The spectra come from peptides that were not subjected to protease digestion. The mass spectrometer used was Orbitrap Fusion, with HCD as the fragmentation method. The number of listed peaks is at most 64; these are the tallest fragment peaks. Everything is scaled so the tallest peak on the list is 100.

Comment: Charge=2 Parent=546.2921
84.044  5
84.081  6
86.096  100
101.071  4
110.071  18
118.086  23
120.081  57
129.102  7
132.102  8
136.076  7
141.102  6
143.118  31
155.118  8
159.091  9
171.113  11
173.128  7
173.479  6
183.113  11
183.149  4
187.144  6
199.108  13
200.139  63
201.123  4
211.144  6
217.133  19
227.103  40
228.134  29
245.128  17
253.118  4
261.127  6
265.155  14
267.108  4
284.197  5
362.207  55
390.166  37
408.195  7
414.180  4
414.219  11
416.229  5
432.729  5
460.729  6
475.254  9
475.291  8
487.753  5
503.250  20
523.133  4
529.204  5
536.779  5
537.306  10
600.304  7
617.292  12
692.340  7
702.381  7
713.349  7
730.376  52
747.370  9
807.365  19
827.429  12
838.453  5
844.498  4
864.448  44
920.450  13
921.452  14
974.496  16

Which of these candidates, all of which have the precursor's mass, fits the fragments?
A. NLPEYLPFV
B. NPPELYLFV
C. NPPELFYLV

Candidate A. b and y ions matched in the spectrum: 10 for A, 4 for B and 2 for C.

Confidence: almost certain
Marked peaks:
- 84.044: Imm-E-H2O
- 86.096: Imm-L/I
- 118.086: y1
- 120.081: Imm-F
- 136.076: Imm-Y
- 183.149: internal LP-CO
- 199.108: internal PE-CO
- 200.139: a2
- 211.144: internal LP
- 217.133: internal PF-CO
- 227.103: internal PE
- 228.134: b2
- 245.128: internal PF
- 265.155: y2
- 362.207: y3
- 390.166: internal PEY
- 475.291: y4
- 503.250: internal LPEY
- 600.304: internal PEYLP
- 617.292: b5
- 702.381: a6
- 713.349: b6-NH3
- 730.376: b6
- 747.370: internal PEYLPF
- 827.429: b7
- 864.448: y7
- 974.496: b8